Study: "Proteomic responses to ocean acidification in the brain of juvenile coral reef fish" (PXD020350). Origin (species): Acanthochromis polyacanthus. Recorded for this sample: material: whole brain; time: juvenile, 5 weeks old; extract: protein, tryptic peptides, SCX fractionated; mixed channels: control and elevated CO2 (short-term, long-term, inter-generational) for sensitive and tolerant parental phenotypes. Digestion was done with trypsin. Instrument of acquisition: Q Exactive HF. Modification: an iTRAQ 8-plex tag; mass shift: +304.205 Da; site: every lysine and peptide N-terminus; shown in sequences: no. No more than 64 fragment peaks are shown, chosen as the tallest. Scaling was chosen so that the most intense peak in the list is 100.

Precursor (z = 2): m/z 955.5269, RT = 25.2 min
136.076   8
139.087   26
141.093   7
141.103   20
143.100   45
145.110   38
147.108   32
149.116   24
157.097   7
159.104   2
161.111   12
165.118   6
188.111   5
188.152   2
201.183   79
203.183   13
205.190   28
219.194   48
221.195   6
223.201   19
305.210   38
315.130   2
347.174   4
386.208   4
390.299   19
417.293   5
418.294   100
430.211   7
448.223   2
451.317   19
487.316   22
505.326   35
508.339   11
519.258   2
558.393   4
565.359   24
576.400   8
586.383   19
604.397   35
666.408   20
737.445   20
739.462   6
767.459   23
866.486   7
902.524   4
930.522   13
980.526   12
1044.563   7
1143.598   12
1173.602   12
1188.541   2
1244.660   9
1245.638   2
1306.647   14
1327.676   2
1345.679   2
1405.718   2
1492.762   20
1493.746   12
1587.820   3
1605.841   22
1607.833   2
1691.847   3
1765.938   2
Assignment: ISVYYNEATGGK
Estimated probability: 99%
Other contenders: none
Modifications: only the fixed ones
Calculated monoisotopic mass: 1909.0407 Da
Error: -0.7 ppm
Intensity explained: 51%
Bonds covered: 11 of 11
Peaks accounted for: 136.08 = immonium Y, 305.21 = intact tag, 315.13 = internal NEA, 390.30 = a1, 418.29 = b1, 451.32 = y1, 487.32 = b2-H2O, 505.33 = b2, 508.34 = y2, 565.36 = y3, 576.40 = a3, 586.38 = b3-H2O, 604.40 = b3, 666.41 = y4, 737.45 = y5, 739.46 = a4, 767.46 = b4, 866.49 = y6, 902.52 = a5, 930.52 = b5, 980.53 = y7, 1044.56 = b6, 1143.60 = y8, 1173.60 = b7, 1244.66 = b8, 1306.65 = y9, 1327.68 = b9-H2O, 1345.68 = b9, 1405.72 = y10, 1492.76 = y11